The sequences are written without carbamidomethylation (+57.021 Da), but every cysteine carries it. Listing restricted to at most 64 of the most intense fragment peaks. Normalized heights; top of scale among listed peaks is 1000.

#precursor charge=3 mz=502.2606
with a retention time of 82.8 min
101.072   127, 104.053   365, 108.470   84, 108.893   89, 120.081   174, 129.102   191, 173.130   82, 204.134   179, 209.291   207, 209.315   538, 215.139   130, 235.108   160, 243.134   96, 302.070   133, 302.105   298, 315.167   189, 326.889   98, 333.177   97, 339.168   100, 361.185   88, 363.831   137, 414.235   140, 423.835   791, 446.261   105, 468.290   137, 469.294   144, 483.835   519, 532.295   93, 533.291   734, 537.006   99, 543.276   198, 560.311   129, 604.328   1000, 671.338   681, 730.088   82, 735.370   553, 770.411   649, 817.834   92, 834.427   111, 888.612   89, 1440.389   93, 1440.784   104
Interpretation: KGEVEQVMASLEGK
How sure: 0.99
Other contenders: none found
Modifications: none
Formula: C63H109N17O23S
Explained intensity: 55%
Backbone bonds with an ion: 10 of 13
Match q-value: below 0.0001
Organism: Liquorilactobacillus hordei
Measured neutral mass: 1503.760 Da
Residues the ladder does not order: K1-E3, G13-K14
Matched peaks:
ion	m/z
y6	604.328
y5	533.291
b6	671.338
b7	770.411
y7	735.370
imm M	104.053
b5	543.276
y1-H2O	129.102
b3	315.167
y2	204.134
b4	414.235
int LE-CO	215.139
imm Q	101.072
y8	834.427
y4	446.261
y3	333.177
int LE	243.134

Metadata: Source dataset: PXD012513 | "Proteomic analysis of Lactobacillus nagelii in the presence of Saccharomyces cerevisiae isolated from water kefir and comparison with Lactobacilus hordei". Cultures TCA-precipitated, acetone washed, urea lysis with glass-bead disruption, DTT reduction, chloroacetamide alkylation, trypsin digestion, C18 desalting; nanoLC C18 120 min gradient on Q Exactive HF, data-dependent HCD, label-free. Sample details: organism: Liquorilactobacillus hordei; strain: TMW 1.1822; material: whole culture cells; treatment: none (single culture); time: 10 hour; medium: water kefir medium. Protease used: trypsin. These are HCD spectra acquired on Q Exactive HF.